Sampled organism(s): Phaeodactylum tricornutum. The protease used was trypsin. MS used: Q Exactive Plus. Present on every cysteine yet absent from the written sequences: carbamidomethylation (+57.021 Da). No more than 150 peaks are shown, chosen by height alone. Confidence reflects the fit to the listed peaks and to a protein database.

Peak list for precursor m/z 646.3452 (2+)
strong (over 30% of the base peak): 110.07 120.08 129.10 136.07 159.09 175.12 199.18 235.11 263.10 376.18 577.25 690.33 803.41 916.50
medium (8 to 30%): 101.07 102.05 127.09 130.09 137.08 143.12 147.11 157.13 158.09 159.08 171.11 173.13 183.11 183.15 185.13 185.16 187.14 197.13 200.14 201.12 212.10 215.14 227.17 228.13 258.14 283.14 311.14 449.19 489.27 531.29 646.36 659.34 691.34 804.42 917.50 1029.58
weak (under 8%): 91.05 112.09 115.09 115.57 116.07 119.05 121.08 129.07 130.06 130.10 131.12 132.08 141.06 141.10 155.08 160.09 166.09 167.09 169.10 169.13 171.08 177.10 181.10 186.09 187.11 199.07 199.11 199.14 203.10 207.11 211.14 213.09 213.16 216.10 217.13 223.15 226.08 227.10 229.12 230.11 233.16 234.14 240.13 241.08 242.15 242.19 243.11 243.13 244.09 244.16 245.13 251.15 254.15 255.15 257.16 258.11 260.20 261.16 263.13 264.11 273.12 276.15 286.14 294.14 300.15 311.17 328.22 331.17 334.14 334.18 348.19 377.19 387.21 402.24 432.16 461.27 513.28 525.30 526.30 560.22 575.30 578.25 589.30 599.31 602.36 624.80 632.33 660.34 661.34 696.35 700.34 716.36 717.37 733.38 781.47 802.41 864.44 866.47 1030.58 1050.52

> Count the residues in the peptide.
Residue count: 10.

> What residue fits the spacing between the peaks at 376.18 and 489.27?
The two peaks differ by 113.09; this matches leucine or isoleucine (L/I), residue mass 113.08.

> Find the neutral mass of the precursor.
The value is 1290.676 Da, the product of (m/z − 1.00728) and 2.

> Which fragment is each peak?
175.12 = y1 +R, 449.19 = y3 +NC, 577.25 = y4 +Q, 690.33 = y5 +L, 803.41 = y6 +I, 916.50 = y7 +L, 1029.58 = y8 +I, 263.10 = b2 +DF, 376.18 = b3 +I, 489.27 = b4 +L, 158.09 = y1-NH3, 432.16 = y3-NH3, 560.22 = y4-NH3, 235.11 = a2, 348.19 = a3, 461.27 = a4, 199.18 = int IL-CO, 227.17 = int IL, 233.16 = int FI-CO, 242.15 = int LQ, 243.11 = int QN, 261.16 = int FI, 101.07 = Q immonium, 112.09 = R-NH3 immonium, 120.08 = F immonium, 121.08 = F immonium M+1, 264.11 = b2 M+1, 377.19 = b3 M+1, 578.25 = y4 M+1, 691.34 = y5 M+1, 804.42 = y6 M+1, 917.50 = y7 M+1, 1030.58 = y8 M+1

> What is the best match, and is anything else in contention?
DFILILQNCR (high)

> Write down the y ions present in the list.
y1, y3, y4, y5, y6, y7 and y8.